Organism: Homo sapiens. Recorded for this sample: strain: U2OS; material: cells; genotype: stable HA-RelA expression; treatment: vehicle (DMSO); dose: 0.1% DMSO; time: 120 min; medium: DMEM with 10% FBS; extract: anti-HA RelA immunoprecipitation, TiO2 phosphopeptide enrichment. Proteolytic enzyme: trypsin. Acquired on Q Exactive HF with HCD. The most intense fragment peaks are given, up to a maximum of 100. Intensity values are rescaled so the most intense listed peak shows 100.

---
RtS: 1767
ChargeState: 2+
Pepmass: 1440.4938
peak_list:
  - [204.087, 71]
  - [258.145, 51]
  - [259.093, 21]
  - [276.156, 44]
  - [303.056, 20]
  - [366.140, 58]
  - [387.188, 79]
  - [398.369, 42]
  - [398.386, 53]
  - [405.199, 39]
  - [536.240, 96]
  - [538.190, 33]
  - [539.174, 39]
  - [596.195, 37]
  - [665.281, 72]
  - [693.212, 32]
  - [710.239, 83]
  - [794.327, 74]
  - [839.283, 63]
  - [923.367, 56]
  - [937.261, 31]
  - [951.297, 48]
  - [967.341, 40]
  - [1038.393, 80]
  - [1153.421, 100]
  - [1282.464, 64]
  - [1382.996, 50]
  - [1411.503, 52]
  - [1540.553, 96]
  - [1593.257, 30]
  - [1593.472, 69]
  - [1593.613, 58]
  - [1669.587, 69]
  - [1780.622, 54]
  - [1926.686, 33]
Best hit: QDNDT(ph)GNEEQEEEEDDEEEMEEK
Posterior probability: 99%
Alternatives: none found
Molecular formula: C106H159N28O62PS; Calculated mass: 2878.9608 Da; Backbone bonds with an ion: 13 of 22; Taxon: Homo sapiens
Peak annotations: {"y2": 276.156, "y3": 405.199, "y4": 536.240, "y5": 665.281, "y6": 794.327, "y7": 923.367, "y8": 1038.393, "y9": 1153.421, "y10": 1282.464, "y11": 1411.503, "y12": 1540.553, "y13": 1669.587, "y15": 1926.686, "y2-H2O": 258.145, "y3-H2O": 387.188, "y14-NH3": 1780.622, "b8-NH3": 937.261, "internal EE": 259.093}